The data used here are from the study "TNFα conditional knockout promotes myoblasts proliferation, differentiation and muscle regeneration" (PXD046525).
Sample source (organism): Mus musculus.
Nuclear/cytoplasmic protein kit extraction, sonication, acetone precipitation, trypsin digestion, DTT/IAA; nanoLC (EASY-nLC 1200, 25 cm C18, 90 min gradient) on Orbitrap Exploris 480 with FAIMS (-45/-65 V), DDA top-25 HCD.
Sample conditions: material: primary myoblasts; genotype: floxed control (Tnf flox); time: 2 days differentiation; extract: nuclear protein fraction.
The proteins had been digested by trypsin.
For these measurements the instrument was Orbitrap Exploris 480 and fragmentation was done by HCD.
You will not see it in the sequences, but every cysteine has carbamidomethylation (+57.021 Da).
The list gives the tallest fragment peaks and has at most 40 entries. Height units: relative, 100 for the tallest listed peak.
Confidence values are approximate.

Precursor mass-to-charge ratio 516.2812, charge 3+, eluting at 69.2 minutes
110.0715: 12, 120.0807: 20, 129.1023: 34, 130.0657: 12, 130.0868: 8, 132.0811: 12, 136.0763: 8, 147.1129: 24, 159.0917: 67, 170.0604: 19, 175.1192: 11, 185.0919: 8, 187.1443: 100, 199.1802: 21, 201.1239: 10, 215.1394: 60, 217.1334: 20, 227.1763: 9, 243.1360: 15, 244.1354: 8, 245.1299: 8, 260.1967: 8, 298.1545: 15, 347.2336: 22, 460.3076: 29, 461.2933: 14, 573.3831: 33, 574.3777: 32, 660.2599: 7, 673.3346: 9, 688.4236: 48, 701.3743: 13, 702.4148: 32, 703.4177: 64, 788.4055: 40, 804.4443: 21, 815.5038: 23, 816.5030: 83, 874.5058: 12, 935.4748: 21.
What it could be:
* WKPSSSWDLISLK (confident)
PTMs: none; Error: +1.7 ppm; Share of listed intensity explained: 28%; Bonds covered: 6 of 12; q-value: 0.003; Termini: one end was not made by the enzyme
Assignments: 159.0917 is imm. W, 688.4236 is y6, 129.1023 is y1-18, 460.3076 is y4, 147.1129 is y1, 347.2336 is y3, 298.1545 is b2-17, 874.5058 is y7, 673.3346 is b6, 260.1967 is y2, 130.0868 is y1-17, 660.2599 is internal PSSSWD